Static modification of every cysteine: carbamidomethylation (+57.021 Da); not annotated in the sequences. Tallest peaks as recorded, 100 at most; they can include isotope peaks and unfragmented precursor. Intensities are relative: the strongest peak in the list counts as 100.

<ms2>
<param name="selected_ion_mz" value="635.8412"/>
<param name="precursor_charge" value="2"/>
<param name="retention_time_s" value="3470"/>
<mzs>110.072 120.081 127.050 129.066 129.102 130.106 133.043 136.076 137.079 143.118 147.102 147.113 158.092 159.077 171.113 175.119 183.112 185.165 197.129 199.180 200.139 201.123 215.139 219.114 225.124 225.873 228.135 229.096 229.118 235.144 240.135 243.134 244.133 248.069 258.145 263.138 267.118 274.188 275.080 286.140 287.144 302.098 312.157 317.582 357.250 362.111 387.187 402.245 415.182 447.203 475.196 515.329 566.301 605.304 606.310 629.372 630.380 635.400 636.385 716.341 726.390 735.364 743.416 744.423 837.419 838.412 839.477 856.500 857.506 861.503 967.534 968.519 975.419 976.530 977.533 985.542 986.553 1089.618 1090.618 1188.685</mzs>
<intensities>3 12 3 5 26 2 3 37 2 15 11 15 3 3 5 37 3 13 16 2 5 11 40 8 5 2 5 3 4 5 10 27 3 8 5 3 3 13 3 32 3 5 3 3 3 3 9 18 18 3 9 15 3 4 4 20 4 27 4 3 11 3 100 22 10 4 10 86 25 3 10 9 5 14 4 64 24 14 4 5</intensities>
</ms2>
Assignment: GDIEINNLQVR
Estimated confidence: confident, 99%
Formula: C53H91N17O19; Monoisotopic mass: 1269.6677 Da; Mass error: +0.1 ppm; Share of listed intensity explained: 63%; Protein match: ABC-type xenobiotic transporter (ABCC1, A0A3Q7EHP1); Residues: 1254-1264; Organism: Solanum lycopersicum; Residues the ladder does not order: G1-I3
Explained peaks:
158.09	y1-17
175.12	y1
200.14	internal IN-28
201.12	internal DI-28
215.14	internal IE-28
225.12	internal IE-18
228.14	internal IN
229.12	internal DI
243.13	internal IE
258.15	a3
274.19	y2
286.14	b3
287.14	b3 iso1
387.19	a4
402.25	y3
415.18	b4
515.33	y4
629.37	y5
630.38	y5 iso1
726.39	y6-17
743.42	y6
744.42	y6 iso1
839.48	y7-17
856.50	y7
857.51	y7 iso1
967.53	y8-18
968.52	y8-17
985.54	y8
986.55	y8 iso1

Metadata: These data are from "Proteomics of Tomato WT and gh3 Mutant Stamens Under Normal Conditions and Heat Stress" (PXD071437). This sample is of Solanum lycopersicum origin. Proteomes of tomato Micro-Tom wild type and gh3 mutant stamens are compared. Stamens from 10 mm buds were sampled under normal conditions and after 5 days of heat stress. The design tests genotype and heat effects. Experimental condition: strain: Micro-Tom; material: stamens from 10 mm floral buds. The enzyme used for digestion was trypsin. Source instrument: Q Exactive.